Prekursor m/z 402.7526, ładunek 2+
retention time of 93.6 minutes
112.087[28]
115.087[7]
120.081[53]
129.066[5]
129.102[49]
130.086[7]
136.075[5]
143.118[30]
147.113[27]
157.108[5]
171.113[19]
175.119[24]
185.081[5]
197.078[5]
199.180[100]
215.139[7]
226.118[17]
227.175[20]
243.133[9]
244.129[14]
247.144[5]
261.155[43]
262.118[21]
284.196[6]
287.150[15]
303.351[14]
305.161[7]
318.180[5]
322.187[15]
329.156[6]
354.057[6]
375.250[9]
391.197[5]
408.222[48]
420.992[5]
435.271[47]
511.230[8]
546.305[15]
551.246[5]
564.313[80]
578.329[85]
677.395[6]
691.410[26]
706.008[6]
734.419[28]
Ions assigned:
Imm-F: 120.081
y(1)-18: 129.102
y(1)-17: 130.086
IG-28 internal: 143.118
y(1): 147.113
IG internal: 171.113
a(2): 199.180
b(2): 227.175
y(2)-17: 244.129
y(2): 261.155
FN internal: 262.118
b(3): 284.196
GIF internal: 318.180
y(3)-17: 391.197
y(3): 408.222
y(5): 578.329
y(6): 691.410
Rank 1: IIGIFNK, 99%
PTMs: none
Molecular formula: C39H65N9O9
Cleavages seen: 6 of 6
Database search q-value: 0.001

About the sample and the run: Sample: Nautilia sp. PV-1. The study examines how hydrostatic pressure affects protein expression in a piezophilic, thermophilic, chemolithoautotrophic deep-sea vent bacterium. Cells were grown in a high-pressure continuous culture at high pressure (20 MPa) and low pressure, and in low-pressure batch culture, and compared by label-free spectral-counting proteomics with two biological and two technical replicates. The sample: strain: PV-1; material: cells; genome: NZ_CP026530. Protein cleavage by trypsin. Measurements were performed with Q Exactive HF as the instrument.